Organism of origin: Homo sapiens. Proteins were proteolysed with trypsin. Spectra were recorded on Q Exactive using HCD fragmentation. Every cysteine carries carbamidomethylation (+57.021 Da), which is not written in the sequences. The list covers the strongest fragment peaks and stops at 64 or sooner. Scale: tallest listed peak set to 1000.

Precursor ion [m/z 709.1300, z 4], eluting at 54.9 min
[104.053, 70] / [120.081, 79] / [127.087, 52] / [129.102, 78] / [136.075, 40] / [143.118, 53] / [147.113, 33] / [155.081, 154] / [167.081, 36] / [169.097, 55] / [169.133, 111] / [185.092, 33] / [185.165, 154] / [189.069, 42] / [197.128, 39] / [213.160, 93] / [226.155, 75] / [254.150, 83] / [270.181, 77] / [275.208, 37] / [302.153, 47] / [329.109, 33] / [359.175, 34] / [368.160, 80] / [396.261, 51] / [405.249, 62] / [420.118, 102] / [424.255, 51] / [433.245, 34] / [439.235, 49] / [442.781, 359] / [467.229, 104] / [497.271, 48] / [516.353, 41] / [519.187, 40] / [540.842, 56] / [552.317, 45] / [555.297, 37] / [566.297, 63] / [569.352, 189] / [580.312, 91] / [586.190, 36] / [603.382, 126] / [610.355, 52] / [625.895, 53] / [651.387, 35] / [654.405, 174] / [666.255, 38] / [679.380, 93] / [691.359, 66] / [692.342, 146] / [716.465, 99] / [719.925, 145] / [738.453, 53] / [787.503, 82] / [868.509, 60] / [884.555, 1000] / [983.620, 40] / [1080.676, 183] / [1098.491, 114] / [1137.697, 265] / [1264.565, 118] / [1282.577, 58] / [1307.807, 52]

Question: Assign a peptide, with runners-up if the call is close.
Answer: IVGYFVSGCDPSIMGIGPVPAISGALKK [0.99]

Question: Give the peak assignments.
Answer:
M immonium: 104.05
F immonium: 120.08
int. GP-CO: 127.09
y(1)-H2O: 129.10
Y immonium: 136.08
y(1): 147.11
int. GP: 155.08
int. PS-H2O: 167.08
int. PA: 169.10
int. PV-CO: 169.13
int. PS: 185.09
a(2): 185.17
int. MG: 189.07
int. PV: 197.13
b(2): 213.16
int. GPV: 254.15
b(3): 270.18
y(2): 275.21
int. IMG: 302.15
int. MGIG: 359.18
int. GYF: 368.16
a(4): 405.25
int. SGCD: 420.12
b(4): 433.25
y(9)++: 442.78
int. VGYF: 467.23
int. PAISGA: 497.27
y(5): 516.35
y(11)++: 540.84
a(5): 552.32
y(12)++: 569.35
b(5): 580.31
y(6): 603.38
y(13)++: 625.90
a(6): 651.39
y(14)++: 654.41
b(6): 679.38
y(7): 716.47
y(15)++: 719.93
y(8): 787.50
y(18)++: 868.51
y(9): 884.56
y(10): 983.62
y(11): 1080.68
b(10): 1098.49
y(12): 1137.70
b(12)-H2O: 1264.57
b(12): 1282.58
y(14): 1307.81

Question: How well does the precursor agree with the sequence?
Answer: Referenced to the computed m/z of 709.1302, the error is -0.3 ppm.